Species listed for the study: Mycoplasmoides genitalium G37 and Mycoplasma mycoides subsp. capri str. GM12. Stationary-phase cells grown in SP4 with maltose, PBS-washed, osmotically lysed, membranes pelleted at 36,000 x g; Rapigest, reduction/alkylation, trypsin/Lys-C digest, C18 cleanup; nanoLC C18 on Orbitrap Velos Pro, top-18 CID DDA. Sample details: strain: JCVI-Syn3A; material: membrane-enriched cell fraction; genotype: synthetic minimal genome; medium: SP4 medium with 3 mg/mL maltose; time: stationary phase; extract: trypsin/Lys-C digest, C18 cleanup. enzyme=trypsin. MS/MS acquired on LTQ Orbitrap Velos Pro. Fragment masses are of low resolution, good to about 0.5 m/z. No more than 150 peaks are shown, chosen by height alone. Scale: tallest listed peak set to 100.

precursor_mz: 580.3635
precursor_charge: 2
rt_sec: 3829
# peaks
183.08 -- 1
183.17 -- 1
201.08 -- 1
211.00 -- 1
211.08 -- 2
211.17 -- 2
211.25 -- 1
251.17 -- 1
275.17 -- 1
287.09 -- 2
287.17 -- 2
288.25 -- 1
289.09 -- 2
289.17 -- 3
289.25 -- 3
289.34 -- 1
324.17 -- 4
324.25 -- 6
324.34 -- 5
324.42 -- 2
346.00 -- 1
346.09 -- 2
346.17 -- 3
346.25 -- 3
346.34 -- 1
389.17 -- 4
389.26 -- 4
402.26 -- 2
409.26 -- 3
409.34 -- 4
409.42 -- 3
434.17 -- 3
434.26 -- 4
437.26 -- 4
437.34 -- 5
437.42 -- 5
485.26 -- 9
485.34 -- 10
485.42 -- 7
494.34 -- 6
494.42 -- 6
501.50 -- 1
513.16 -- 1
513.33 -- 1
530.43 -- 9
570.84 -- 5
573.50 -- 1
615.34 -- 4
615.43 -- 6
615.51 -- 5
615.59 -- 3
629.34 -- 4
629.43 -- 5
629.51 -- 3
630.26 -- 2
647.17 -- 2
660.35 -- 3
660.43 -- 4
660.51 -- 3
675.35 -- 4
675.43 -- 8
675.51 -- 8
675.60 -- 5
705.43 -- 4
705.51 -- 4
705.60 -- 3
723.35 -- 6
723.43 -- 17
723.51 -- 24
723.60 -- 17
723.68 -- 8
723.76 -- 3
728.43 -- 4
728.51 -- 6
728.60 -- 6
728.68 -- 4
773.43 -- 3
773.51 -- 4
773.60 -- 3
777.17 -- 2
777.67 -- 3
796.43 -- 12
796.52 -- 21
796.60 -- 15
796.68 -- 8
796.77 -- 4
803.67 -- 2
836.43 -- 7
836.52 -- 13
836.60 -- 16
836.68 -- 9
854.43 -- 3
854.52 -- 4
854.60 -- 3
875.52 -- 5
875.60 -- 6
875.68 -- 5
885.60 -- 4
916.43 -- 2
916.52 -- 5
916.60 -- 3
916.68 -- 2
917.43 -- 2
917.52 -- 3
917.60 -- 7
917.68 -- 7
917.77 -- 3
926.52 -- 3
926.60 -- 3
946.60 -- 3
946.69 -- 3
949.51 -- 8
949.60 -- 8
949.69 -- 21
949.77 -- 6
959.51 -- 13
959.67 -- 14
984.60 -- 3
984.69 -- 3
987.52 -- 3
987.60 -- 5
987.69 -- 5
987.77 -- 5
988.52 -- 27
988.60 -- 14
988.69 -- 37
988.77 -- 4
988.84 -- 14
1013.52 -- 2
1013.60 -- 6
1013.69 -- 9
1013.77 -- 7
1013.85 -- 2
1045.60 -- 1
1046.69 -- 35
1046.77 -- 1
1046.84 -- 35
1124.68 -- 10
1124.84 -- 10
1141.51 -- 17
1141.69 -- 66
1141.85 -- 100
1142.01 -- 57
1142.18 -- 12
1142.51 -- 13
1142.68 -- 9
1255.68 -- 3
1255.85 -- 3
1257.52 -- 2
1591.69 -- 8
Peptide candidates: {"LPIIHTPLQK": "85%", "none of these": "15%"}
PTMs: none | Theoretical neutral mass: 1158.7125 Da | Mass error: -0.0 ppm | Explained intensity: 13% | Bond coverage: 7 of 9 | Protein match: Membrane transport family protein (TS59_0035, A0AAE2JTJ4) | Residues: 245-254 | Neutral mass: 1158.712 Da
Matched peaks: [(211.17, "b2"), (324.25, "b3"), (409.34, "a4"), (437.34, "b4"), (485.34, "y4"), (675.51, "b6"), (705.51, "y6-H2O"), (723.51, "y6"), (836.60, "y7"), (885.60, "b8"), (949.69, "y8"), (1013.69, "b9"), (1046.69, "y9")]